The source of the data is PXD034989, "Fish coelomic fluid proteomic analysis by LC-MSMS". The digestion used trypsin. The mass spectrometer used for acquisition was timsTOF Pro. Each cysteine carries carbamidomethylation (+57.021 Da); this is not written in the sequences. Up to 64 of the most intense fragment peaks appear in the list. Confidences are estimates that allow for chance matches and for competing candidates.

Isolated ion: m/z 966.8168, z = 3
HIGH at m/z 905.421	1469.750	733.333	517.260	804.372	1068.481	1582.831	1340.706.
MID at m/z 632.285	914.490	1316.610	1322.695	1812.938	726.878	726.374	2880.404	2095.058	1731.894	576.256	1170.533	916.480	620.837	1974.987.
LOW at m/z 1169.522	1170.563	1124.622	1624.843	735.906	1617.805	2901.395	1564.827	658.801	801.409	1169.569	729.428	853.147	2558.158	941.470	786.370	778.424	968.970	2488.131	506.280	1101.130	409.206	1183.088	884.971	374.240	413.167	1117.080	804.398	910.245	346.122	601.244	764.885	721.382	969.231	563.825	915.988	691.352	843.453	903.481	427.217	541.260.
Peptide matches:
- IIFKPEDAPIDTELFTYTATDPDTGK: 0.99
Modified residues: none
Intensity explained: 74%
Bonds covered: 15 of 25
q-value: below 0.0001
Protein: Cadherin-1 (LOC109104773, A0A9R0A3S1)
Location: 500-525
Measured neutral mass: 2897.429 Da
Order not fixed by the main ion series: I1-F3, K4-D7, D11-T12, P22-K26
Assigned peaks:
  517.26 y5+
  632.29 y6+ +D
  733.33 y7+ +T
  804.37 y8+ +A
  905.42 y9+ +T
  1068.48 y10+ +Y
  1169.52 y11+ +T
  1316.61 y12+ +F
  658.80 y12++
  374.24 b3+ +IIF
  843.45 b7+
  914.49 b8+ +A
  506.28 b9++ +P
  1124.62 b10+ +I
  1340.71 b12+ +DT
  1469.75 b13+ +E
  1582.83 b14+ +L
  915.99 b16++ +FT
  2095.06 b18+ +YT
  786.37 y8-H2O+
  576.26 y11-H2O++
  1322.70 b12-H2O+
  726.37 b13-H2O++
  1564.83 b14-H2O+
  1812.94 b16-H2O+
  1183.09 b21-NH3++
  346.12 int. DTE
  413.17 int. PEDA
  427.22 int. PIDT
  726.88 b13-H2O++ M+1
  1170.53 y11+ M+1